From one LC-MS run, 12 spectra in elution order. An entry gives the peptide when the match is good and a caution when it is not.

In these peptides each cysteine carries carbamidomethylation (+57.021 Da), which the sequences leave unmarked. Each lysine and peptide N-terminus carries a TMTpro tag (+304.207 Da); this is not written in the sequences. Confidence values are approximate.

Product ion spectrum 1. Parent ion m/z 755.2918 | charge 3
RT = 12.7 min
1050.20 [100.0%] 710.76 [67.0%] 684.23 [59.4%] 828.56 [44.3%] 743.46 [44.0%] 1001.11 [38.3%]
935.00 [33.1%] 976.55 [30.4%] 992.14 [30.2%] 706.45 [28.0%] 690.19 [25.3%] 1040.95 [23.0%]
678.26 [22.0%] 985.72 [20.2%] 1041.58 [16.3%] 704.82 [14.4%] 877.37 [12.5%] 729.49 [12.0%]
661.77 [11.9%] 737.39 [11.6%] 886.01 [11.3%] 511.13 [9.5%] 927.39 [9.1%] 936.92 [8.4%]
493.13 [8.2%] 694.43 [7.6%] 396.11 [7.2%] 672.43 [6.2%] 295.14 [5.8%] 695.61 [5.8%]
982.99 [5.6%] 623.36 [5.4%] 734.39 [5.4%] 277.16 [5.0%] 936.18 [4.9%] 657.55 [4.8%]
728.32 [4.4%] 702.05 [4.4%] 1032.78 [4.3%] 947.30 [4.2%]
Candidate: T[Phospho]LSTASHSSSNS[Phospho]EDTEM[Oxidation]
Probability correct: 20%
Not ruled out: TLS[Phospho]TASHSSSNS[Phospho]EDTEM[Oxidation] (15%); TLSTAS[Phospho]HSSSNS[Phospho]EDTEM[Oxidation] (10%); TLST[Phospho]ASHSSSNS[Phospho]EDTEM[Oxidation] (5%); anything else (50%)
Observed mass: 2262.854 Da
Annotation, taking the likeliest candidate:
277.16	y_2-H2O
295.14	y_2
396.11	y_3
493.13	y_4-H2O or b_7-H3PO4^2+
511.13	y_4
623.36	b_10-H3PO4^2+
672.43	b_10^2+
690.19	y_13-H3PO4^2+
729.49	b_11^2+
828.56	b_13-H3PO4^2+
877.37	b_13^2+
886.01	b_14-H3PO4^2+
927.39	b_6-H2O
935.00	b_14^2+
976.55	b_15-H2O^2+
985.72	b_15^2+
1001.11	b_16-H3PO4^2+
1040.95	b_16-H2O^2+
1050.20	b_16^2+

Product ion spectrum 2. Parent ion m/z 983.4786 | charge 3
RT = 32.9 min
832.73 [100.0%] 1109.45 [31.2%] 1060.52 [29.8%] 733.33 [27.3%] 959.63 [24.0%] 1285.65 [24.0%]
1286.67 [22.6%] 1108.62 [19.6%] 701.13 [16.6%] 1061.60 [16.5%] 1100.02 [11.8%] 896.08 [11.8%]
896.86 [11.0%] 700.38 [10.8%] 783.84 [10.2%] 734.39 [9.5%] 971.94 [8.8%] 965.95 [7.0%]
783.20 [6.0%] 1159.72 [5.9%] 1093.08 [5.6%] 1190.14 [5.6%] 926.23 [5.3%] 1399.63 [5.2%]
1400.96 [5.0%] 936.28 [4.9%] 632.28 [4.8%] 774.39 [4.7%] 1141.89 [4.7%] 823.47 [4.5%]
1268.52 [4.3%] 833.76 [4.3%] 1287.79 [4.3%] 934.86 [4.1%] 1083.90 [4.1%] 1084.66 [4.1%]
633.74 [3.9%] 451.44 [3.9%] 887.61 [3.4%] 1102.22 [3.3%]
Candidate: GQAATPETPQPS[Phospho]PPSGSGSESYK
Probability correct: 98%
Not ruled out: n/a
Monoisotopic mass: 2947.4098 Da | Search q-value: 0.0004 | Observed mass: 2947.414 Da
Annotation:
451.44	y_1
632.28	b_4
700.38	y_11^2+
733.33	b_5
734.39	b_5 M+1
783.84	y_12^2+
832.73	y_13^2+
887.61	y_14-H2O^2+
959.63	b_7
1060.52	b_8
1108.62	y_18^2+
1268.52	b_10-NH3
1285.65	b_10
1286.67	b_10 M+1
1399.63	y_11

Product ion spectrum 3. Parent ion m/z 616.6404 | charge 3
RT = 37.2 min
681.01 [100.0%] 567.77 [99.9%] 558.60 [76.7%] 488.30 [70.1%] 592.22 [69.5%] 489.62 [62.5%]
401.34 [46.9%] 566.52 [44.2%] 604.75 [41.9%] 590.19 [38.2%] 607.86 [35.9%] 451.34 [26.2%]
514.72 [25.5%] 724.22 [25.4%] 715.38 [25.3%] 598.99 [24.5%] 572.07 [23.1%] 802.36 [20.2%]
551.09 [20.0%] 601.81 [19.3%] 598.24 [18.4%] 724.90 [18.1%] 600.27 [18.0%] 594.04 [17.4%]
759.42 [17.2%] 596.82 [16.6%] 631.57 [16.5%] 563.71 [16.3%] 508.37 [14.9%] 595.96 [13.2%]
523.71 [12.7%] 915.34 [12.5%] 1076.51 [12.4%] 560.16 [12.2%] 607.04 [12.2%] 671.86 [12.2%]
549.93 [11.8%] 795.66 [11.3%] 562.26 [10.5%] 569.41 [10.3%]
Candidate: TS[Phospho]SVSSISQVSPER
Probability correct: 35%
Not ruled out: TSS[Phospho]VSSISQVSPER (25%); TSSVS[Phospho]SISQVSPER (15%); TSSVSS[Phospho]ISQVSPER (10%); anything else (15%)
Observed mass: 1846.899 Da
Annotation, taking the likeliest candidate:
401.34	y_3
488.30	y_4
523.71	b_7^2+
558.60	b_8-H2O^2+
567.77	b_8^2+
631.57	b_9^2+
671.86	b_10-H2O^2+
681.01	b_10^2+
715.38	y_6
724.22	b_12-H3PO4^2+ or b_11^2+
759.42	b_4
802.36	y_7

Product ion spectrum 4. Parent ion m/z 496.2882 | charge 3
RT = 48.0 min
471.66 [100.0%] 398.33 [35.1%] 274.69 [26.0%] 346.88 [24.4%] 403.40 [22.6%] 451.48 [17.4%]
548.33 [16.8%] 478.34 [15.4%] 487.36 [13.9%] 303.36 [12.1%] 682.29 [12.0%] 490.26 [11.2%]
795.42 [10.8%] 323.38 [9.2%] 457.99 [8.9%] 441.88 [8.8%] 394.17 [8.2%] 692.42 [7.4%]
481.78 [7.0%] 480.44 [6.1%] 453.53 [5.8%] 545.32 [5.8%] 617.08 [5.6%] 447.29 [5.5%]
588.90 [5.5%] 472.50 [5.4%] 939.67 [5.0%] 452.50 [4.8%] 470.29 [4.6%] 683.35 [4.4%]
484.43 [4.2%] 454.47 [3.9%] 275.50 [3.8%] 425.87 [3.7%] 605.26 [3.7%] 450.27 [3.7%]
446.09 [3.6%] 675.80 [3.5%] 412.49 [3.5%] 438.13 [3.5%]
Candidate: S[Phospho]PILSGPK
Probability correct: 99%
Not ruled out: n/a
Monoisotopic mass: 1485.8453 Da | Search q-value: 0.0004 | Observed mass: 1485.843 Da
Annotation:
274.69	y_2^2+
303.36	y_3^2+
346.88	y_4^2+
398.33	b_4^2+
403.40	y_5^2+
441.88	b_5^2+
451.48	y_1 or y_6-NH3^2+
490.26	precursor-H2O^3+
548.33	y_2
605.26	y_3
682.29	b_3
683.35	b_3 M+1
692.42	y_4
795.42	b_4

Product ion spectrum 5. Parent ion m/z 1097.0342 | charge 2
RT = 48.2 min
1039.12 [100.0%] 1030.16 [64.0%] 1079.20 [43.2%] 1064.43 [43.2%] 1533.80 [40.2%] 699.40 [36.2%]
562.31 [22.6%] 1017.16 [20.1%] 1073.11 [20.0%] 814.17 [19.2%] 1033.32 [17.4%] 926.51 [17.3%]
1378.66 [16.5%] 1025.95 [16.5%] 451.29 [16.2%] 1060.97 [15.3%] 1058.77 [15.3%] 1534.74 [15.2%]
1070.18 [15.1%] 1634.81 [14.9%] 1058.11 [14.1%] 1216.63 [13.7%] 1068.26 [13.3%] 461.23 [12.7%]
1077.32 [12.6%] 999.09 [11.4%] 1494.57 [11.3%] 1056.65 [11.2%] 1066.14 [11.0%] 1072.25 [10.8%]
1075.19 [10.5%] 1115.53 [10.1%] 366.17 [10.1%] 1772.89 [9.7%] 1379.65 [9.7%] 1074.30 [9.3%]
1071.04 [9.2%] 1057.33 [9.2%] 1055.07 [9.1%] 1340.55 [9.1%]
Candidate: S[Phospho]STPGYTATEDTFK
Probability correct: 40%
Not ruled out: SS[Phospho]TPGYTATEDTFK (35%); SST[Phospho]PGYTATEDTFK (25%)
Observed mass: 2192.054 Da
Annotation, taking the likeliest candidate:
451.29	y_1
461.23	b_2-H3PO4
562.31	b_3-H3PO4
699.40	y_3
926.51	y_5-NH3
1115.53	y_7
1216.63	y_8
1379.65	y_9 or b_10
1494.57	b_11
1533.80	y_11
1534.74	y_11 M+1
1634.81	y_12

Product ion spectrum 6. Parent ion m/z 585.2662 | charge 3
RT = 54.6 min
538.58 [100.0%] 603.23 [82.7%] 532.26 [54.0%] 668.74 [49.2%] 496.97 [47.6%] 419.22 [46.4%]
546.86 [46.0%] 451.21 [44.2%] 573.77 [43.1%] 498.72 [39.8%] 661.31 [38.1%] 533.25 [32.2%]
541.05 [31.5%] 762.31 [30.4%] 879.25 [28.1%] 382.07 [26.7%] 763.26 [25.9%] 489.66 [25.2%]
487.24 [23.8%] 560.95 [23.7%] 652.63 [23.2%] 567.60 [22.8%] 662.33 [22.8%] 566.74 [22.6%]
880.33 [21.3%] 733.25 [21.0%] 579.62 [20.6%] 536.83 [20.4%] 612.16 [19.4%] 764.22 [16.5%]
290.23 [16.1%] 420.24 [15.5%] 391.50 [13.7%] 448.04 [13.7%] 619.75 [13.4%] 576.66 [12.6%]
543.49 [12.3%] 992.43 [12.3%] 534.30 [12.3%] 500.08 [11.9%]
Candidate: S[Phospho]YEDLTELEDR
Probability correct: 50%
Not ruled out: SY[Phospho]EDLTELEDR (50%)
Observed mass: 1752.777 Da
Annotation, taking the likeliest candidate:
290.23	y_2
382.07	y_6^2+
419.22	y_3
420.24	y_3 M+1
448.04	b_5-H3PO4^2+
496.97	b_5^2+
498.72	b_6-H3PO4^2+
532.26	y_4
579.62	precursor-H2O^3+
612.16	b_7^2+
661.31	y_5
668.74	b_8^2+
733.25	b_9^2+
762.31	y_6
879.25	b_4
992.43	b_5

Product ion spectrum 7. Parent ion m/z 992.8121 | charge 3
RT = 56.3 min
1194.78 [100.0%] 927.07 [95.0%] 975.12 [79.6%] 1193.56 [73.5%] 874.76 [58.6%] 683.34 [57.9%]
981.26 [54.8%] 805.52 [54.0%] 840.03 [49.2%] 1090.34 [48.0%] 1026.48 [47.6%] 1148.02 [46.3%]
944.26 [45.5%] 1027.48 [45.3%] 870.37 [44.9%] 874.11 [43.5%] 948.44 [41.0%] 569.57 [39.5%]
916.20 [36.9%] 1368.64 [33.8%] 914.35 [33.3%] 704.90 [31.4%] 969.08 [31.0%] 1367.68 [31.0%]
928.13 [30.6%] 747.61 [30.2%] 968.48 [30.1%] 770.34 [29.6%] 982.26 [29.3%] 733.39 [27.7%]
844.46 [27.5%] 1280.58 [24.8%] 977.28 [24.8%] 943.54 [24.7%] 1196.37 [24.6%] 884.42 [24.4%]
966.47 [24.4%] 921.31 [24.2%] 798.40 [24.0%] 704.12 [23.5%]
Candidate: TQAQHSS[Phospho]PGEMASSPQGLDNPALLR
Probability correct: 80%
Not ruled out: TQAQHS[Phospho]SPGEMASSPQGLDNPALLR (10%)
Observed mass: 2975.414 Da
Annotation, taking the likeliest candidate:
683.34	y_6
704.12	b_10^2+
733.39	b_4
770.34	b_11^2+
798.40	y_7
805.52	b_12^2+
870.37	b_5
927.07	y_18^2+
968.48	y_9
1026.48	b_7-H3PO4
1090.34	b_18^2+
1193.56	y_11
1280.58	y_12
1367.68	y_13

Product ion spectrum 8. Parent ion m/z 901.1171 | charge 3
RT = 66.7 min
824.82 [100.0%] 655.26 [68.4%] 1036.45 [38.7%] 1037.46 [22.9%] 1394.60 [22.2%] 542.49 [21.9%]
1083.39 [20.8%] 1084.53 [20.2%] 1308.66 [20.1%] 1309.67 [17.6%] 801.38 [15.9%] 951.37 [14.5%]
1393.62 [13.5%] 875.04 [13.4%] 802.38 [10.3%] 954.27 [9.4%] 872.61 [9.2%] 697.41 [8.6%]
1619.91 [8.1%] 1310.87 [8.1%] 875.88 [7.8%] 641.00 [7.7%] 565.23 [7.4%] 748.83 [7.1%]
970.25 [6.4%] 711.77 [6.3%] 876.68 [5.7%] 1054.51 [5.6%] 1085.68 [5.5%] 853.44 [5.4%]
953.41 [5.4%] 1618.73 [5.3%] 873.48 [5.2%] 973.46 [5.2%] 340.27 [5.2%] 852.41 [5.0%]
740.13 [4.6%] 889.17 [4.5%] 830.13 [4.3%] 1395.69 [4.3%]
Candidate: SPTS[Phospho]PVTPELPQPNAPTEVEAR
Probability correct: 60%
Not ruled out: S[Phospho]PTSPVTPELPQPNAPTEVEAR (20%); SPT[Phospho]SPVTPELPQPNAPTEVEAR (5%)
Observed mass: 2700.329 Da
Annotation, taking the likeliest candidate:
542.49	y_10^2+
655.26	y_12^2+
711.77	y_13^2+
801.38	y_7
802.38	y_7 M+1
824.82	y_15^2+
872.61	y_8
873.48	y_8 M+1
875.04	y_16^2+
951.37	b_15^2+
953.41	b_6
973.46	y_18^2+
1036.45	b_7-H2O
1037.46	b_7-H2O M+1
1054.51	b_7
1083.39	y_10
1308.66	y_12
1309.67	y_12 M+1
1393.62	b_10
1618.73	b_12

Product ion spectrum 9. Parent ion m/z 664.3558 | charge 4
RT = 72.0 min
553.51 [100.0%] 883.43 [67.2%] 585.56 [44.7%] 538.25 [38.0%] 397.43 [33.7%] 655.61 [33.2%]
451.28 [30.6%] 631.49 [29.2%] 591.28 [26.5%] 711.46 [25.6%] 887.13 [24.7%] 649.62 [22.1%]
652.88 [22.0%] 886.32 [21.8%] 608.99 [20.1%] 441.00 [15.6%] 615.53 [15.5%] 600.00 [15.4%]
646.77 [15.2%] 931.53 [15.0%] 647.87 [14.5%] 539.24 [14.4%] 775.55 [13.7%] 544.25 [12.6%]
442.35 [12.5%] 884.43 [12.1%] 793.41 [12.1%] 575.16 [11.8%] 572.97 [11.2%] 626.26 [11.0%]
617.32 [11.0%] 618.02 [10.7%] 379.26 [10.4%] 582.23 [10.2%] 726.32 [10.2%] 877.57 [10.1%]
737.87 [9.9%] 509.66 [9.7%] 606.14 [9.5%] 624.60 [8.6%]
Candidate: SNS[Phospho]PLPSIQLQPQSPSASK
Probability correct: 85%
Not ruled out: S[Phospho]NSPLPSIQLQPQSPSASK (15%)
Monoisotopic mass: 2653.3973 Da | Observed mass: 2653.394 Da
Annotation, taking the likeliest candidate:
397.43	y_5^2+
451.28	y_1
538.25	y_2
539.24	y_2 M+1
553.51	y_8^2+
575.16	b_3-H3PO4
617.32	y_9^2+
711.46	b_10^2+
726.32	b_11-H3PO4^2+
737.87	y_11^2+
793.41	y_5
883.43	b_5
884.43	b_5 M+1
886.32	y_14^2+

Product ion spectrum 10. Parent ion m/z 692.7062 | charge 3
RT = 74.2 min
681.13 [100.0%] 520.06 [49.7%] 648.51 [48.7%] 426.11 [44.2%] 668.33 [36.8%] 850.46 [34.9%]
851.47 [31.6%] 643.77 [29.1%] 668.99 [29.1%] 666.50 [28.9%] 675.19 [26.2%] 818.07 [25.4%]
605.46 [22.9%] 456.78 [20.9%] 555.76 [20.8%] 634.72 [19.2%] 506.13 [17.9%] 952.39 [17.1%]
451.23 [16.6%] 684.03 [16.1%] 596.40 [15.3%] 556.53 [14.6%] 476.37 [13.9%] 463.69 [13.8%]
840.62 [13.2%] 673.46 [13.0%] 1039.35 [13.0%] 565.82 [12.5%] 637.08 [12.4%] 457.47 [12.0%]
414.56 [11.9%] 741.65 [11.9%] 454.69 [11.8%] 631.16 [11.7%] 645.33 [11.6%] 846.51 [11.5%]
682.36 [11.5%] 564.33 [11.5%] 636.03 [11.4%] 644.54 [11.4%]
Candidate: IVSGS[Phospho]PISTPSPSPLPR
Probability correct: 55%
Not ruled out: IVS[Phospho]GSPISTPSPSPLPR (20%); IVSGSPIS[Phospho]TPSPSPLPR (10%); IVSGSPIST[Phospho]PSPSPLPR (5%)
Observed mass: 2075.097 Da
Annotation, taking the likeliest candidate:
426.11	y_8^2+
476.37	y_9^2+
520.06	y_10^2+
666.50	y_6
846.51	b_14^2+
850.46	y_8

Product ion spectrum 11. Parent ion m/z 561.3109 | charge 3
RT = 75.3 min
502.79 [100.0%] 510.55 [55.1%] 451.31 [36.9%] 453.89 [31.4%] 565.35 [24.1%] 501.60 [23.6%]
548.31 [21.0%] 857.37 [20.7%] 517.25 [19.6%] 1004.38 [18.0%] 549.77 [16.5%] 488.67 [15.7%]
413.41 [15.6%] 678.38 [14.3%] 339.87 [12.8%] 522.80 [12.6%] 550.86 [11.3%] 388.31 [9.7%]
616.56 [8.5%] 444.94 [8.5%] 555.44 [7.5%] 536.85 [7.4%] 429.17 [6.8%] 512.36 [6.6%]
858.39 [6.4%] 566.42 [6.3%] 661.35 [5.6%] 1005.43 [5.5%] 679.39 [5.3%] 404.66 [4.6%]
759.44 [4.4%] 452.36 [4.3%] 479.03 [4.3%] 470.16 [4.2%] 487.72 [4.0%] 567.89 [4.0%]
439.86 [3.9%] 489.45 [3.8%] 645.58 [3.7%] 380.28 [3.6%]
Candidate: AS[Phospho]SLNFLNK
Probability correct: 55%
Not ruled out: ASS[Phospho]LNFLNK (40%)
Observed mass: 1680.911 Da
Annotation, taking the likeliest candidate:
339.87	y_3^2+
380.28	b_5-H3PO4^2+
413.41	y_4^2+
429.17	b_5^2+
451.31	y_1
452.36	y_1 M+1
453.89	b_6-H3PO4^2+
470.16	y_5^2+
502.79	b_6^2+
510.55	b_7-H3PO4^2+
548.31	y_2-NH3
565.35	y_2
566.42	y_2 M+1
616.56	b_8^2+
661.35	y_3-NH3
678.38	y_3
679.39	y_3 M+1
759.44	b_5-H3PO4
857.37	b_5
858.39	b_5 M+1
1004.38	b_6
1005.43	b_6 M+1

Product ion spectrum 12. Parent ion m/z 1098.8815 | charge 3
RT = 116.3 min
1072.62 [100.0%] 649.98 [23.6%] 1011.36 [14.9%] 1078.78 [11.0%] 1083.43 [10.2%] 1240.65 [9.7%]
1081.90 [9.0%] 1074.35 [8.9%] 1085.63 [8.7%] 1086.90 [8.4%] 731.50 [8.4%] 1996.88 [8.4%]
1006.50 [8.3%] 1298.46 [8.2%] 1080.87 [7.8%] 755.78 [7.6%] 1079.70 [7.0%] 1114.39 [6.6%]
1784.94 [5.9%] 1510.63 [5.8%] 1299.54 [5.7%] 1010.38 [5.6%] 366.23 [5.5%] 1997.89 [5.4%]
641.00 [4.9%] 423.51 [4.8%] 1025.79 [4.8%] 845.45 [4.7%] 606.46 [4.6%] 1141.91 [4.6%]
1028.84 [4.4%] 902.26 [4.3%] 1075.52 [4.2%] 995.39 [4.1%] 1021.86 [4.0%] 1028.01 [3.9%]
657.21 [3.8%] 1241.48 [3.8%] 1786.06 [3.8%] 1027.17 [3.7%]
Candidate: VAQQPLSLVGCDVLPDPSPDHLY[Phospho]SFR
Probability correct: 50%
Not ruled out: VAQQPLSLVGCDVLPDPSPDHLYS[Phospho]FR (30%); VAQQPLSLVGCDVLPDPS[Phospho]PDHLYSFR (5%)
Observed mass: 3293.623 Da
Annotation, taking the likeliest candidate:
366.23	b_4^2+
649.98	y_10^2+
731.50	b_4
755.78	y_12^2+
902.26	y_6
1011.36	b_7-NH3
1028.01	y_17^2+
1081.90	b_18-H2O^2+
1114.39	y_8
1240.65	b_9
1241.48	b_9 M+1
1298.46	y_10
1299.54	y_10 M+1
1510.63	y_12
1784.94	b_14
1786.06	b_14 M+1
1996.88	b_16

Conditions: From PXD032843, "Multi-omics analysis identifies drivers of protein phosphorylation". Sample origin: Mus musculus. The study asks which genetic factors drive protein phosphorylation across genetically diverse mice. Heart, kidney and liver from one male and one female mouse of each of 58 Collaborative Cross strains were profiled for proteins, phosphopeptides and transcripts. Phosphorylation QTL were mapped and mediation analysis identified kinases and other regulators. Each run is a TMT multiplex of many mice. Recorded for this sample: strain: Collaborative Cross strains (mixed in multiplex); material: kidney; treatment: fasted 6 hours; extract: Fe-NTA phosphopeptide enrichment; multiplexed samples: male and female mice of 58 Collaborative Cross strains plus pooled reference. Proteins were subjected to digestion with trypsin. Note that fragmentation was by CID. Fragment tolerance: 0.5 m/z.